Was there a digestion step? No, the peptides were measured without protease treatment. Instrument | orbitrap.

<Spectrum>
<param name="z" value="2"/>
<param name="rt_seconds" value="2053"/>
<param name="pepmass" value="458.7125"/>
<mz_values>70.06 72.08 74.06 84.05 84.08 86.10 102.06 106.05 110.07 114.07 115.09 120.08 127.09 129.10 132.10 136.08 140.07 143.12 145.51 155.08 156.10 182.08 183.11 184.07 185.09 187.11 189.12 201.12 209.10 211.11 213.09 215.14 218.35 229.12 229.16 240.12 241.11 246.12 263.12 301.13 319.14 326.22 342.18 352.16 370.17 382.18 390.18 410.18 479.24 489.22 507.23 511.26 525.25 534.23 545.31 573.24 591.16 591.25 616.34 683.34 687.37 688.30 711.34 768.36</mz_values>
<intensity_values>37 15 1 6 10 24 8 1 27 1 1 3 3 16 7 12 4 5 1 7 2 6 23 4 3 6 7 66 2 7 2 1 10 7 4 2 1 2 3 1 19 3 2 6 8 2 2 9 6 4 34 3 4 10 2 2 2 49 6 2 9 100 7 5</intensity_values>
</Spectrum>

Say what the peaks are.
70.06 -> imm(P) | 72.08 -> imm(V) | 84.05 -> imm(E-H2O) | 102.06 -> a1 | 110.07 -> imm(H) | 127.09 -> internal-PG-CO | 136.08 -> imm(Y) | 155.08 -> internal-PG | 182.08 -> y1 | 201.12 -> a2 | 209.10 -> internal-AH | 211.11 -> b2-H2O | 229.12 -> b2 | 301.13 -> y2-H2O | 319.14 -> y2 | 370.17 -> internal-PGGSA | 390.18 -> y3 | 507.23 -> internal-PGGSAH | 534.23 -> y5 | 573.24 -> y6-H2O | 591.25 -> y6 | 688.30 -> y7

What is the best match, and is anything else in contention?
EVPGGSAHY 99%

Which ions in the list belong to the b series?
b2.

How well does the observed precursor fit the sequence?
Since the calculated m/z is 458.7116, the error works out to +2.0 ppm.